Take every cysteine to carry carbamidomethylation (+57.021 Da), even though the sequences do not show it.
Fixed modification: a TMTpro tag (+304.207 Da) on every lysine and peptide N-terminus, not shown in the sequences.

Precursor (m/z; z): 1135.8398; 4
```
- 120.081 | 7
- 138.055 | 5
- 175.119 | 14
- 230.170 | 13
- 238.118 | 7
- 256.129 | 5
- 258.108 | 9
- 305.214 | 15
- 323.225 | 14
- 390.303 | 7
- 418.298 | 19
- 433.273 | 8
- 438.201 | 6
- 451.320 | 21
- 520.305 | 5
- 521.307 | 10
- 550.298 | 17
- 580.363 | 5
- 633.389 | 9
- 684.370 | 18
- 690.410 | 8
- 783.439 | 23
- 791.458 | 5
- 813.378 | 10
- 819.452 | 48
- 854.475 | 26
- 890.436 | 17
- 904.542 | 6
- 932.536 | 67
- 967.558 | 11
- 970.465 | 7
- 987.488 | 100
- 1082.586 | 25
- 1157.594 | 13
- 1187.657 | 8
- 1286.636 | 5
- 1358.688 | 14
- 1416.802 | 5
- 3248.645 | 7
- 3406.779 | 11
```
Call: QSLGELPGTVESLQEQVLSLLSQDQAQAEGLPPQDFLDR
Match probability: 90%
Theoretical neutral mass: 4539.3305 Da; Bonds covered: 13 of 38; Source protein: Cytoskeleton-associated protein 4 (Ckap4, Q8BMK4); Residues: 467-505; Protein's organism: Mus musculus; Neutral mass: 4539.330 Da; Order not shown by the fragments: P7-T9, V10-A28, G30-L31, P33-D35, F36-D38
Matched peaks:
```
- 120.081 | 7 "immonium F"
- 138.055 | 5 "?"
- 175.119 | 14 "y1"
- 230.170 | 13 "?"
- 238.118 | 7 "internal PGT-H2O"
- 256.129 | 5 "internal PGT"
- 258.108 | 9 "internal QE"
- 305.214 | 15 "whole tag"
- 323.225 | 14 "?"
- 390.303 | 7 "?"
- 418.298 | 19 "?"
- 433.273 | 8 "b1"
- 438.201 | 6 "internal PPQD"
- 451.320 | 21 "?"
- 520.305 | 5 "b2"
- 521.307 | 10 "?"
- 550.298 | 17 "y4"
- 580.363 | 5 "?"
- 633.389 | 9 "b3"
- 684.370 | 18 "?"
- 690.410 | 8 "b4"
- 783.439 | 23 "?"
- 791.458 | 5 "a5"
- 813.378 | 10 "?"
- 819.452 | 48 "b5"
- 854.475 | 26 "?"
- 890.436 | 17 "y7"
- 904.542 | 6 "a6"
- 932.536 | 67 "b6"
- 967.558 | 11 "?"
- 970.465 | 7 "y8-NH3"
- 987.488 | 100 "y8"
- 1082.586 | 25 "?"
- 1157.594 | 13 "y10"
- 1187.657 | 8 "b9"
- 1286.636 | 5 "y11"
- 1358.688 | 14 "?"
- 1416.802 | 5 "?"
- 3248.645 | 7 "?"
- 3406.779 | 11 "?"
```

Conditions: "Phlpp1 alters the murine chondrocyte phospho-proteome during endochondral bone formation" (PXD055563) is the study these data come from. Source species: Mus musculus. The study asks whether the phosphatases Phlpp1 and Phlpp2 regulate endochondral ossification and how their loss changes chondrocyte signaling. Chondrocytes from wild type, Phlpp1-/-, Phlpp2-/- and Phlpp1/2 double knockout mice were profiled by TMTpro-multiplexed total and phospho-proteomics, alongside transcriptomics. Sample conditions: material: chondrocytes; extract: total protein (unenriched); fraction: 08. Proteolysis was carried out with trypsin. These spectra were measured on Orbitrap Fusion Lumos.